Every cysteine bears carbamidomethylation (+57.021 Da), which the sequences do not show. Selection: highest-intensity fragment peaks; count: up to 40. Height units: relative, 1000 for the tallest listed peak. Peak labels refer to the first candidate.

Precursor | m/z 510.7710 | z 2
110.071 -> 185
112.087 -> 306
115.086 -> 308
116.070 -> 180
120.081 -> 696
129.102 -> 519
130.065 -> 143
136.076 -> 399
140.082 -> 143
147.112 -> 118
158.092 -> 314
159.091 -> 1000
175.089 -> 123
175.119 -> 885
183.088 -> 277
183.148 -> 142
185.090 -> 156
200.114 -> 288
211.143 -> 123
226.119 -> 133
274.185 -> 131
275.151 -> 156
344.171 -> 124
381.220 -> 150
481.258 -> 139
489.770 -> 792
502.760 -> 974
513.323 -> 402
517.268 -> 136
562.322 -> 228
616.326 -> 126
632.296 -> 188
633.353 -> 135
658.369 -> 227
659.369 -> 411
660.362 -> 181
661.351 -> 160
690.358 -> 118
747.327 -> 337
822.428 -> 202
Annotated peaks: 112.087 = immonium R-NH3, 136.076 = immonium Y, 158.092 = y1-NH3, 159.091 = immonium W, 175.119 = y1, 200.114 = b1, 344.171 = y2-NH3, 658.369 = y5
Putative peptide: [+43.0058]-RYPSLWR
ID confidence: 0.85
Mods: carbamylation on the N-terminus
Elemental formula: C47H69N15O11
Monoisotopic mass: 1019.5301 Da
Precursor mass error: -2.6 ppm
Cleavages seen: 3 of 6
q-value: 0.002
Protein: SWI/SNF-related matrix-associated actin-dependent regulator of chromatin subfamily B member 1 (SMARCB1, Q12824)
Species: Homo sapiens
Order not fixed by the main ion series: P3-W6

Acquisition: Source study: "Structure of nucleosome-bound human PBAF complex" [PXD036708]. Species sampled: Homo sapiens. Conditions of this sample: strain: Expi293F; material: purified recombinant PBAF complex bound to acetylated nucleosome; treatment: DSS cross-linking with ADP-BeF3. Proteolysis was carried out with trypsin. Fragmentation: HCD; instrument: Q Exactive.